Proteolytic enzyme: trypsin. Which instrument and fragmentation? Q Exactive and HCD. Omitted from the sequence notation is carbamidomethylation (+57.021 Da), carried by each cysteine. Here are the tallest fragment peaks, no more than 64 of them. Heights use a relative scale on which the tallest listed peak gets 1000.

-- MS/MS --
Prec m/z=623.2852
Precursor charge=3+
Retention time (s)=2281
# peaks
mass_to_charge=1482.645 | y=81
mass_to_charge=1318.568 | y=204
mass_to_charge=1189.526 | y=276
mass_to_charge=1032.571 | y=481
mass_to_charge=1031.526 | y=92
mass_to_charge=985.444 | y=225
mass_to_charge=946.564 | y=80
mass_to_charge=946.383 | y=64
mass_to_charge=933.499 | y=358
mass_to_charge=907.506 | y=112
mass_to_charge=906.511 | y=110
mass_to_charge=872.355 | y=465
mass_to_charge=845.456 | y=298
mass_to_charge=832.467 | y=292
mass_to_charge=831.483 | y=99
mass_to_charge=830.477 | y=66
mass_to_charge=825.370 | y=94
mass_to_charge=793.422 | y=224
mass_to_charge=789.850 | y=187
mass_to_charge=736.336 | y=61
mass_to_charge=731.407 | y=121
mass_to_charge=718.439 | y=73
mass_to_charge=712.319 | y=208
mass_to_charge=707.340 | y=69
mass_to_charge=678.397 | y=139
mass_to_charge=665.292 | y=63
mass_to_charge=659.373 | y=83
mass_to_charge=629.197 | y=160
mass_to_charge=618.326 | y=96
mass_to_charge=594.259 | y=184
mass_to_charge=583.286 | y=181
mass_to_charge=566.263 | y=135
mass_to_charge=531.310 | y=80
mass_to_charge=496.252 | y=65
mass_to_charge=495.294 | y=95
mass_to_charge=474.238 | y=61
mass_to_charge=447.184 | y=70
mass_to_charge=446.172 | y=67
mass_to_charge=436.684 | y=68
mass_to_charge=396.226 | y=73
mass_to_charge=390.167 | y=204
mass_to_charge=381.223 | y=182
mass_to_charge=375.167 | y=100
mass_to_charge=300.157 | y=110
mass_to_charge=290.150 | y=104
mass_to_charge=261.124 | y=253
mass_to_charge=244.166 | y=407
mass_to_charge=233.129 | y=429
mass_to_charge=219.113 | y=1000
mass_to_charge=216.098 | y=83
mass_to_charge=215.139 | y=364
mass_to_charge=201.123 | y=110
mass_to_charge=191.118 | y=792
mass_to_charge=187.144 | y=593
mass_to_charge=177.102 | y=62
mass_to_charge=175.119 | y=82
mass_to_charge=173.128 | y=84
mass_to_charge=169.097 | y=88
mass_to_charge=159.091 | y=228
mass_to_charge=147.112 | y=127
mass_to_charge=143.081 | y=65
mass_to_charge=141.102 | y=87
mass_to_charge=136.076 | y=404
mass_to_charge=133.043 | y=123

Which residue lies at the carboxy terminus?
Lysine, K.

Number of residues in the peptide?
Peptide length = 16 residues.

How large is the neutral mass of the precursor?
Using (m/z − 1.00728) × 3, the mass is 1866.834 Da.

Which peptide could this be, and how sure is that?
FAAPYEGFICESDHPK - almost certain

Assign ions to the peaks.
133.043  C(cam) immonium
136.076  Y immonium
141.102  int. AP-CO
143.081  int. AA
147.112  y1
169.097  int. AP
191.118  y3²⁺
219.113  b2
233.129  int. PY-CO
244.166  y2
261.124  int. PY
290.150  b3
381.223  y3
390.167  int. PYE
436.684  y7²⁺
447.184  int. PYEG
496.252  y4
566.263  y5-NH3
583.286  y5
594.259  int. PYEGF
707.340  int. PYEGFI
712.319  y6
736.336  b7
789.850  y13²⁺
825.370  y14²⁺
872.355  y7
985.444  y8
1189.526  y10
1318.568  y11

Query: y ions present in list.
y1, y2, y3, y4, y5, y6, y7, y8, y10, y11, y13 and y14.

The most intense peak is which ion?
Ion: b2. m/z: 219.113. Corresponds to the first 2 residues (FA), charge 1+.

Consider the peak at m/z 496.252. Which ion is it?
The peak at m/z 496.252 comes from y4, that is, the last 4 residues (DHPK), charge 1+.